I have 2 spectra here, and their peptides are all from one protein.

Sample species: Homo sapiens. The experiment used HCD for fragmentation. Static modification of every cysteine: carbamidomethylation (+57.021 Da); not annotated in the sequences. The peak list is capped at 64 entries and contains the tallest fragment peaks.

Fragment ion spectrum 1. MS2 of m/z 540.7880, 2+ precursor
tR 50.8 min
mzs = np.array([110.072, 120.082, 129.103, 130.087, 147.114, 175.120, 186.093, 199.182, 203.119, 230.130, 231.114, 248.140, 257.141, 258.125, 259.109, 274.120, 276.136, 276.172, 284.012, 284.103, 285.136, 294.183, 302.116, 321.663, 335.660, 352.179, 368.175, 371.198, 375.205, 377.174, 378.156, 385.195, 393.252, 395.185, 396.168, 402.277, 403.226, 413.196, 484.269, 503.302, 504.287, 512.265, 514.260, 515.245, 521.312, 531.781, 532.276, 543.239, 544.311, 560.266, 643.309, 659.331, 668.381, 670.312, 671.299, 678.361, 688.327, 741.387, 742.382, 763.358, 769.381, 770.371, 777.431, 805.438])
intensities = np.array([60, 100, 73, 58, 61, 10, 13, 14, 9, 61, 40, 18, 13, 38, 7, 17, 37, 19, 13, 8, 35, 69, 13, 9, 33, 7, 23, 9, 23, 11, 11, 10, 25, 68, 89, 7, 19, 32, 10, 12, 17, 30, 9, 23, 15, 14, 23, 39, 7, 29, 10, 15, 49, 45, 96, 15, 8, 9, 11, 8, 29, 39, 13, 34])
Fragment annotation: 147.114: y1 | 294.183: y2 | 393.252: y3 | 521.312: y4 | 668.381: y5 | 805.438: y6 | 403.226: y6++ | 276.136: b2 | 413.196: b3 | 560.266: b4 | 688.327: b5 | 129.103: y1-H2O | 130.087: y1-NH3 | 276.172: y2-H2O | 503.302: y4-H2O | 504.287: y4-NH3 | 258.125: b2-H2O | 259.109: b2-NH3 | 395.185: b3-H2O | 396.168: b3-NH3 | 543.239: b4-NH3 | 670.312: b5-H2O | 671.299: b5-NH3 | 335.660: b5-H2O++ | 769.381: b6-H2O | 770.371: b6-NH3 | 248.140: a2 | 531.781: p-H2O++ | 532.276: p-NH3++ | 257.141: internal FH-CO | 285.136: internal FH | 375.205: internal FQV | 512.265: internal HFQV | 110.072: imm(H) | 120.082: imm(F)
ID: QFHFQVFK
Probability correct: 0.99
Other contenders: none close

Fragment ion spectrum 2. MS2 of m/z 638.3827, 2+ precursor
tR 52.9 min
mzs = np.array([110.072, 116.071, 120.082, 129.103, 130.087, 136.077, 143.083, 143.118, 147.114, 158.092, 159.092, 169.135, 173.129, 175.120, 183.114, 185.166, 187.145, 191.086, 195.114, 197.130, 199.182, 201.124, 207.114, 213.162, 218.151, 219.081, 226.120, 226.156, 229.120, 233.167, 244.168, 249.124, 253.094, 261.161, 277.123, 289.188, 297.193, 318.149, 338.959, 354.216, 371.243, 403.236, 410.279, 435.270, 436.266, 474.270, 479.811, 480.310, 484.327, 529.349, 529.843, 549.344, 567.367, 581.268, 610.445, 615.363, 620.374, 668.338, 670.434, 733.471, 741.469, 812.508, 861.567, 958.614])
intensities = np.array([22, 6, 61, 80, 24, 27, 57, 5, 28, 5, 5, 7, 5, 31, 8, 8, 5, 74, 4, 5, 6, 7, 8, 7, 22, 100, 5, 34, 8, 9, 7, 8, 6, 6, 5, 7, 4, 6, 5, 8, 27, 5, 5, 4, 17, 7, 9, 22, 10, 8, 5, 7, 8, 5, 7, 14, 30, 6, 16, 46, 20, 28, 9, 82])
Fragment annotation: 147.114: y1 | 218.151: y2 | 289.188: y3 | 549.344: y5 | 620.374: y6 | 733.471: y7 | 861.567: y8 | 958.614: y9 | 479.811: y9++ | 529.349: y10++ | 219.081: b2 | 318.149: b3 | 129.103: y1-H2O | 130.087: y1-NH3 | 201.124: y2-NH3 | 191.086: a2 | 143.083: internal AA | 169.135: internal VP-CO | 197.130: internal VP | 226.156: internal PK | 233.167: internal LF-CO | 261.161: internal LF | 403.236: internal ALFA | 410.279: internal PKLA | 670.434: internal PKLALF | 120.082: imm(F)
ID: SMVPKLALFAAK
Probability correct: 0.99
Other contenders: none close

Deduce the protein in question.
Histone-lysine N-methyltransferase SETMAR (SETMAR, Q53H47).

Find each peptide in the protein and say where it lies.
QFHFQVFK (138-145), SMVPKLALFAAK (239-250).

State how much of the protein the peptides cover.
The covered part amounts to 20 of 684 residues (3%).